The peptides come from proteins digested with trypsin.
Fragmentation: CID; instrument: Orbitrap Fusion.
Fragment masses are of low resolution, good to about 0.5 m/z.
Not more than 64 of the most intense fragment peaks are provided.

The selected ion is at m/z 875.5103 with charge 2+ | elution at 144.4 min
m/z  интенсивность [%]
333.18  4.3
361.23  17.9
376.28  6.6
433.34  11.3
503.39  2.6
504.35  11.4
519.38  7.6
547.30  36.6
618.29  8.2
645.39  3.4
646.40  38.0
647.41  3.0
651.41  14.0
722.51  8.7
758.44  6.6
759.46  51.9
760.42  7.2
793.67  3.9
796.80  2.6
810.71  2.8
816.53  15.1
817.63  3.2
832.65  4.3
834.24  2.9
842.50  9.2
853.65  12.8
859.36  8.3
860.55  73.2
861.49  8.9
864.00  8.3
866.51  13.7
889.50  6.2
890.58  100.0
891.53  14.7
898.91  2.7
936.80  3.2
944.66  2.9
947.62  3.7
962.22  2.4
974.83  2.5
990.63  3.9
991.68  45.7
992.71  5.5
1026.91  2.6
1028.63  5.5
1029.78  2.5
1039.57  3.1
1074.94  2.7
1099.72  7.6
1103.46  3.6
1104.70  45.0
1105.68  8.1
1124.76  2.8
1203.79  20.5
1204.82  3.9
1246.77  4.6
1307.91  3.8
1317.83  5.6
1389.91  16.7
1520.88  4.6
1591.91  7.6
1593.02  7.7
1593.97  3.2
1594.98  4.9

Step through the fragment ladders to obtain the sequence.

The precursor ion (m/z 875.5103, charge 2+) has a neutral mass of 1749.006 Da.

The y ions, taken from the C-terminus, build up from water plus a proton (19.018):
y1 376.28: +357.26 = K(+229.16)
y2 433.34: +57.06 = G
y3 504.35: +71.01 = A
y4 651.41: +147.06 = F
y5 722.51: +71.10 = A
y7 890.58: +168.07 = a gap that could be A + P
y8 991.68: +101.10 = T
y9 1104.70: +113.02 = L/I
y10 1203.79: +99.09 = V
y11 1389.91: +186.12 = W
What remains between the final y ion and the whole peptide (MH+)? 360.10 = M with the terminal +229.16

Take a proton (1.007) as the start and read the b series from the N-terminus:
b1 361.23: +360.22 = M with the terminal +229.16
b2 547.30: +186.07 = W
b3 646.40: +99.10 = V
b4 759.46: +113.06 = L/I
b5 860.55: +101.09 = T
b7 1028.63: +168.08 = a gap that could be A + P
b8 1099.72: +71.09 = A
b9 1246.77: +147.05 = F
b10 1317.83: +71.06 = A
What is left from the last b ion to MH+ less water: 414.17 = a gap that could be G + K(+229.16)

Result: [TMT6plex]-MWVLT<gap 168.08>AFAGK[TMT6plex], incomplete where a mass is shown. I and L are not distinguished.

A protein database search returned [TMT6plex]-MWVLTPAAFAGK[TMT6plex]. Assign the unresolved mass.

168.08: PA, 168.090 by calculation
Its calculated mass is 1749.005 Da, and the precursor gives 1749.006.

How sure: 99%
Interpreted peaks: a1 = 333.18, b1 = 361.23, y1 = 376.28, y2 = 433.34, y3 = 504.35, a2 = 519.38, b2 = 547.30, a3 = 618.29, b3 = 646.40, b3 13C = 647.41, y4 = 651.41, y5 = 722.51, b4 = 759.46, b4 13C = 760.42, a5 = 832.65, b5-H2O = 842.50, b5 = 860.55, b5 13C = 861.49, parent-H2O++ = 866.51, y7 = 890.58, y7 13C = 891.53, y8 = 991.68, y8 13C = 992.71, b7 = 1028.63, b7 13C = 1029.78, b8 = 1099.72, y9 = 1104.70, y9 13C = 1105.68, y10 = 1203.79, y10 13C = 1204.82, b9 = 1246.77, b10 = 1317.83, y11 = 1389.91